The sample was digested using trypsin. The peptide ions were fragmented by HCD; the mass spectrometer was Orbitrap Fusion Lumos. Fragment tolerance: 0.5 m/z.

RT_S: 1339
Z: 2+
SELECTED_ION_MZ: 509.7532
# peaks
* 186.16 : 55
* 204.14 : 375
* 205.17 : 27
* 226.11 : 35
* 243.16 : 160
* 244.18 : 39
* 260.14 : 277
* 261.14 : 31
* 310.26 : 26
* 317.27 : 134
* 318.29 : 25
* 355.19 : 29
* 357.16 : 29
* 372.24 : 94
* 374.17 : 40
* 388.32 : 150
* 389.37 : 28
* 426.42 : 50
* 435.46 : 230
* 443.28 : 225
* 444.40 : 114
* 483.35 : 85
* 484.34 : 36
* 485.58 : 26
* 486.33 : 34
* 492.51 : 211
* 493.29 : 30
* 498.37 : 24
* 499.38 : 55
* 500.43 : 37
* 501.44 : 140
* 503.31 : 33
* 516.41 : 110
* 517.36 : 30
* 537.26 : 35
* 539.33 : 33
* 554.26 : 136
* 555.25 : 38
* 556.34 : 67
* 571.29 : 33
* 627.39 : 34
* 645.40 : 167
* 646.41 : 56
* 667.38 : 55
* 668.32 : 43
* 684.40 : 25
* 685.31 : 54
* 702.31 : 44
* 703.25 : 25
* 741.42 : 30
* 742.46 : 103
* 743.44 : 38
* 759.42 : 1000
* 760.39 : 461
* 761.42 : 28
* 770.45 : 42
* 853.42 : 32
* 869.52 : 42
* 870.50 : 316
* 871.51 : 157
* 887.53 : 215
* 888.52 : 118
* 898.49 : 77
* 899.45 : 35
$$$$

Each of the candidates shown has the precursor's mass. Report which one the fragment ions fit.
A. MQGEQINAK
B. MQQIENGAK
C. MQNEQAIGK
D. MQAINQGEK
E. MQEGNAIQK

MQNEQAIGK, choice C. Match counts for b and y ions: 6 for A, 7 for B, 12 for C, 5 for D and 6 for E.

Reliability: 0.99
Explained peaks: 204.14 [y_2]; 317.27 [y_3]; 388.32 [y_4]; 516.41 [y_5]; 645.40 [y_6]; 759.42 [y_7]; 887.53 [y_8]; 260.14 [b_2]; 374.17 [b_3]; 503.31 [b_4]; 702.31 [b_6]; 186.16 [y_2-18]; 498.37 [y_5-18]; 499.38 [y_5-17]; 627.39 [y_6-18]; 741.42 [y_7-18]; 742.46 [y_7-17]; 869.52 [y_8-18]; 870.50 [y_8-17]; 435.46 [y_8-18^2+]; 243.16 [b_2-17]; 357.16 [b_3-17]; 684.40 [b_6-18]; 685.31 [b_6-17]; 389.37 [y_4 M+1]; 517.36 [y_5 M+1]; 646.41 [y_6 M+1]; 703.25 [b_6 M+1]; 743.44 [y_7-17 M+1]; 760.39 [y_7 M+1]; 871.51 [y_8-17 M+1]; 888.52 [y_8 M+1]